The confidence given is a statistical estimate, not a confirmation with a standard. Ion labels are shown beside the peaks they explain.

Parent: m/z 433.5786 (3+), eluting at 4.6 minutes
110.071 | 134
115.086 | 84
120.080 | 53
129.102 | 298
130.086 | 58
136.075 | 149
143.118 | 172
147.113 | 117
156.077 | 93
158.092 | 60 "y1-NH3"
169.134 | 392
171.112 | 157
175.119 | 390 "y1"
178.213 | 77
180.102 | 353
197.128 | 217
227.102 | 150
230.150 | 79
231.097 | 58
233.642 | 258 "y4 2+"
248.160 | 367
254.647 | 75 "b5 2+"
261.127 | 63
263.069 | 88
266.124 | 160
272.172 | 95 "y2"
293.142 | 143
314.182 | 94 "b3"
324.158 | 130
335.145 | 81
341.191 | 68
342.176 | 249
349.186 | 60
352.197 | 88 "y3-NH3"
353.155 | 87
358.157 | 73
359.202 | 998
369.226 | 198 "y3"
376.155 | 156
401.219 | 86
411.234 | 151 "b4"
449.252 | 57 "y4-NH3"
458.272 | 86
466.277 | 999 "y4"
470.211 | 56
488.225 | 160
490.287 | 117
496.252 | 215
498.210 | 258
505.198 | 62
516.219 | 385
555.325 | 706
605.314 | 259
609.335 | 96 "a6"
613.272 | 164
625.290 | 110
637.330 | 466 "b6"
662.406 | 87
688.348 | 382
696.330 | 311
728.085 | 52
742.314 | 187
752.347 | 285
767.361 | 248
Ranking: {"KNAPPEPVPPPR": 0.99}
Modified residues: none | Formula: C59H95N17O16 | Monoisotopic mass: 1297.7143 Da | Error: -0.2 ppm | Precursor neutral mass: 1297.714 Da

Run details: The proteins underwent trypsin digestion. Spectra from Orbitrap Fusion Lumos.